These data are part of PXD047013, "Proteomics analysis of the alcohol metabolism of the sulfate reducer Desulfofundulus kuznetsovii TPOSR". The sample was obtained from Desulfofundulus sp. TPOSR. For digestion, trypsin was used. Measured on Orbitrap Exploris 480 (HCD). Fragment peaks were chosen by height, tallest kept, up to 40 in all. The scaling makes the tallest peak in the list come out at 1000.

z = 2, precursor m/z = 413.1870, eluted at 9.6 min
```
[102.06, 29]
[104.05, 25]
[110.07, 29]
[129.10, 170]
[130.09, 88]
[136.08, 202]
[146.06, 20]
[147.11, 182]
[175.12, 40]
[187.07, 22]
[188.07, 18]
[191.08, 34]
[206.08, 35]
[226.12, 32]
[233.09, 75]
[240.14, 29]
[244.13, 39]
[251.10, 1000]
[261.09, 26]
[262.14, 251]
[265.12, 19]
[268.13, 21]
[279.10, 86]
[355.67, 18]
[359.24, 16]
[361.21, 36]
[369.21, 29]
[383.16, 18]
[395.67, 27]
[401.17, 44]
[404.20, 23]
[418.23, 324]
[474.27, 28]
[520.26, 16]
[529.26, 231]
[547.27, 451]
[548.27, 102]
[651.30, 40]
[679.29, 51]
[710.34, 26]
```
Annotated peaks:
102.06: Imm-E
129.10: y1-H2O
130.09: y1-NH3
136.08: Imm-Y
147.11: y1
187.07: internal-EG
244.13: y2-H2O
251.10: a2
261.09: b2-H2O
262.14: y2
279.10: b2
355.67: y6²⁺
361.21: y3
418.23: y4
529.26: y5-H2O
547.27: y5
710.34: y6
Sequence: DYEGVDK
Confidence in the match: firm, 99%
Close rivals: n/a
Modified residues: none | Chemical formula: C35H52N8O15 | Monoisotopic mass: 824.3552 Da | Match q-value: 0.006 | Source protein: Iron-containing alcohol dehydrogenase (GFC01_00315, A0A6N7IMC2) | Location: 123-129 | Measured neutral mass: 824.359 Da | Order not fixed by the main ion series: none